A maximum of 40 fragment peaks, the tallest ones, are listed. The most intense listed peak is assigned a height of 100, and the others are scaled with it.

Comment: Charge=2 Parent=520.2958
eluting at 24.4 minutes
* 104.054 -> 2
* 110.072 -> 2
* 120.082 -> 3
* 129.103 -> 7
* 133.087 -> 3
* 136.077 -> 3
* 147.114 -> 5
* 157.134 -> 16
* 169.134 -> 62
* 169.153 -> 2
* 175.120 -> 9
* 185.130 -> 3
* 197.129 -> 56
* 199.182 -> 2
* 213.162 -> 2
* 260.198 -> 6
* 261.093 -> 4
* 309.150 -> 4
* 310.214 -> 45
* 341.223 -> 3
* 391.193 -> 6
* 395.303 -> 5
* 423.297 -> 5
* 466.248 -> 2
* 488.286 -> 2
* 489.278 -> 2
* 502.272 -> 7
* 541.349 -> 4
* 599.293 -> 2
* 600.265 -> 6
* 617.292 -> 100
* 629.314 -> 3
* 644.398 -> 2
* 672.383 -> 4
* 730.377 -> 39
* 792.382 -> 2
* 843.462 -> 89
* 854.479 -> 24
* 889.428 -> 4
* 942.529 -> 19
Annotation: 175.120 y1+ +R, 391.193 y3+ +SE, 617.292 y5+ +PE, 309.150 y5++, 730.377 y6+ +L, 843.462 y7+ +L, 942.529 y8+ +V, 197.129 b2+ +PV, 310.214 b3+ +L, 423.297 b4+ +L, 600.265 y5-NH3+, 169.134 a2+, 395.303 a4+, 213.162 internal VL
Hits: {"PVLLPESER": 0.99}
Modified residues: none
Monoisotopic mass: 1038.5710 Da
Precursor error: +5.8 ppm
Intensity explained: 79%
Cleavages seen: 6 of 8
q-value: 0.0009
Protein: Sulfate adenylyltransferase (sat, A0A8S0WL52)
Neutral mass: 1038.577 Da
Cleavage: one end was not made by the enzyme
Order not shown by the fragments: P5-E6, S7-E8

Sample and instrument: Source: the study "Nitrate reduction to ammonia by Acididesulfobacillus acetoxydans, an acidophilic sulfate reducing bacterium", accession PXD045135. The biological source of the sample is Acididesulfobacillus acetoxydans. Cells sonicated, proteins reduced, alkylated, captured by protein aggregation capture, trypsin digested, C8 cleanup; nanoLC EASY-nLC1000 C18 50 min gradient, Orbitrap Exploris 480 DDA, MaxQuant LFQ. Sample details: strain: DSM 29876; material: cells; medium: anoxic basal medium with glycerol and yeast extract; time: mid-exponential phase; treatment: sulfate as electron acceptor (20 mM sulfate). Protease used: trypsin. Mass spectrometer: Orbitrap Exploris 480. Fragmentation method: HCD.